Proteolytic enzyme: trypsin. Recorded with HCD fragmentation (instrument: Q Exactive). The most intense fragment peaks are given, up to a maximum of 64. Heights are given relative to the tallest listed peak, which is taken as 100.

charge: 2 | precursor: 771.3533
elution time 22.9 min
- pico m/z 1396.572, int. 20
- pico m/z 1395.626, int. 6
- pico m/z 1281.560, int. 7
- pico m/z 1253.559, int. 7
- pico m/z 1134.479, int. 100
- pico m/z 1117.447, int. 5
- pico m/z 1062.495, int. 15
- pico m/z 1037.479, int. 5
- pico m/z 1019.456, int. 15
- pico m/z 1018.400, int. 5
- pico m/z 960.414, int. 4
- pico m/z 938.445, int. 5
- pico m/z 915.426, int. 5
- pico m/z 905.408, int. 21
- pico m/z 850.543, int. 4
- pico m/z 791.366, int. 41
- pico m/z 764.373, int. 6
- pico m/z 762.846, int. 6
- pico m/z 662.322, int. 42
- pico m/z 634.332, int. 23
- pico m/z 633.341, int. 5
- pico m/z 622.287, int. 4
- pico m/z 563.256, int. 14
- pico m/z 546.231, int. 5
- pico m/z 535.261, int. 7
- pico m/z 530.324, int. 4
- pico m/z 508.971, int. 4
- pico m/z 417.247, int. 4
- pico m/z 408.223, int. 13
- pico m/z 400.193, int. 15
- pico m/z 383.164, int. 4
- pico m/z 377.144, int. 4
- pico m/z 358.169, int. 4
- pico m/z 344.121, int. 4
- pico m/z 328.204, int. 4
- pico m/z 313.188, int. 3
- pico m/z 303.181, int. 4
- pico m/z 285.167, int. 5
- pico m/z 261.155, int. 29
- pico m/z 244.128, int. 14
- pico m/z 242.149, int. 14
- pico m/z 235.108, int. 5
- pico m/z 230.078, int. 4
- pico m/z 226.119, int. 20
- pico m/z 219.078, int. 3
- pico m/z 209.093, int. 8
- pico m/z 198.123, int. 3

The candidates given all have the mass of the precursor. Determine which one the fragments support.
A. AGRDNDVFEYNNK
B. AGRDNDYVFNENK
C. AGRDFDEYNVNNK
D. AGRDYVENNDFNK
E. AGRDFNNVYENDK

AGRDYVENNDFNK, listed as D. Matched ions (b and y): 4 for A, 4 for B, 4 for C, 10 for D and 3 for E.

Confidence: almost certain, 99%
Ion assignments:
230.078 → internal ND
244.128 → y2-NH3
261.155 → y2
285.167 → b3
344.121 → internal NND
377.144 → internal NDF
383.164 → b4-NH3
400.193 → b4
408.223 → y3
535.261 → a5
546.231 → b5-NH3
563.256 → b5
634.332 → a6
662.322 → b6
791.366 → b7
905.408 → b8
1019.456 → b9
1117.447 → b10-NH3
1134.479 → b10
1395.626 → y11-H2O